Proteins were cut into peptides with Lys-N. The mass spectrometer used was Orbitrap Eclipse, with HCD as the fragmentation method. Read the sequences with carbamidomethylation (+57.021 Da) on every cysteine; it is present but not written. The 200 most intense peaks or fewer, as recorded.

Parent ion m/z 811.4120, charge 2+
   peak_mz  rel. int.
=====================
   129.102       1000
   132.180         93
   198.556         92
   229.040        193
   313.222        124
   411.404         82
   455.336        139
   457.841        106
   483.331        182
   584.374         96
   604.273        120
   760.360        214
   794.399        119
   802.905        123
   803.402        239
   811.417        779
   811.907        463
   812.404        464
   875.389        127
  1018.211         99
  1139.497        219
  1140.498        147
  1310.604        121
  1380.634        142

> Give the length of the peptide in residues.
It has 15 residues.

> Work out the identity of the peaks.
313.222 b3 | 455.336 a5 | 483.331 b5 | 584.374 b6 | 604.273 y5 | 760.360 y7 | 802.905 precursor-NH3^2 | 811.417 precursor^2 | 875.389 y8 | 1139.497 y10 | 1140.498 y10 M+1 | 1380.634 y13

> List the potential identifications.
KLAAVTYN[Deamidated]GVDNNKN (prob. 95%)

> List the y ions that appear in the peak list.
y5, y7, y8, y10 and y13.

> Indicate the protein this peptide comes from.
Septin-7 (SEPTIN7, Q16181), residues 313 to 327.

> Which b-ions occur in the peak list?
b3, b5 and b6.